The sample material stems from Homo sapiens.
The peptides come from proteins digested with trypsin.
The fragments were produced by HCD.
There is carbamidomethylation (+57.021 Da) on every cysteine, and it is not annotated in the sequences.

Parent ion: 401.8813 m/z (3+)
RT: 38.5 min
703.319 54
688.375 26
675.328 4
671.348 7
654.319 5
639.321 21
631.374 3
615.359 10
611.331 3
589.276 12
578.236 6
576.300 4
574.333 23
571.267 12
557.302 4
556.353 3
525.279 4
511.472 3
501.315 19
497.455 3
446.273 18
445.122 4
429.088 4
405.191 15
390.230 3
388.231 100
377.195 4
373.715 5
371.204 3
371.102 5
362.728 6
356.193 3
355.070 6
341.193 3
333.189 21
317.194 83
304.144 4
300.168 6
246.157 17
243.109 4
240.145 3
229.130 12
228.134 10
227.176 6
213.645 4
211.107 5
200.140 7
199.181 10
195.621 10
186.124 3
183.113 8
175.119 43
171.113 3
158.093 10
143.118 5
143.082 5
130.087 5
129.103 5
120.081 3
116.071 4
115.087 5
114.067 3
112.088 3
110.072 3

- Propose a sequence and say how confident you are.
  M(ox)RTPSNLAAAR, 99%

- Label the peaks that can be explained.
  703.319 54 [b(6)]
688.375 26 [?]
675.328 4 [a(6)]
671.348 7 [?]
654.319 5 [?]
639.321 21 [b(6)-CH4SO]
631.374 3 [?]
615.359 10 [y(6)]
611.331 3 [?]
589.276 12 [b(5)]
578.236 6 [?]
576.300 4 [?]
574.333 23 [?]
571.267 12 [b(5)-H2O]
557.302 4 [?]
556.353 3 [?]
525.279 4 [b(5)-CH4SO]
511.472 3 [?]
501.315 19 [y(5)]
497.455 3 [?]
446.273 18 [?]
445.122 4 [?]
429.088 4 [?]
405.191 15 [b(3)]
390.230 3 [?]
388.231 100 [y(4)]
377.195 4 [a(3)]
373.715 5 [?]
371.204 3 [y(4)-NH3]
371.102 5 [?]
362.728 6 [?]
356.193 3 [?]
355.070 6 [?]
341.193 3 [b(3)-CH4SO]
333.189 21 [?]
317.194 83 [y(3)]
304.144 4 [b(2)]
300.168 6 [y(3)-NH3]
246.157 17 [y(2)]
243.109 4 [?]
240.145 3 [b(2)-CH4SO]
229.130 12 [y(2)-NH3]
228.134 10 [NL internal]
227.176 6 [?]
213.645 4 [?]
211.107 5 [?]
200.140 7 [NL-CO internal]
199.181 10 [?]
195.621 10 [?]
186.124 3 [?]
183.113 8 [?]
175.119 43 [y(1)]
171.113 3 [?]
158.093 10 [y(1)-NH3]
143.118 5 [?]
143.082 5 [AA internal]
130.087 5 [?]
129.103 5 [?]
120.081 3 [?]
116.071 4 [?]
115.087 5 [AA-CO internal]
114.067 3 [?]
112.088 3 [R-NH3 immonium]
110.072 3 [?]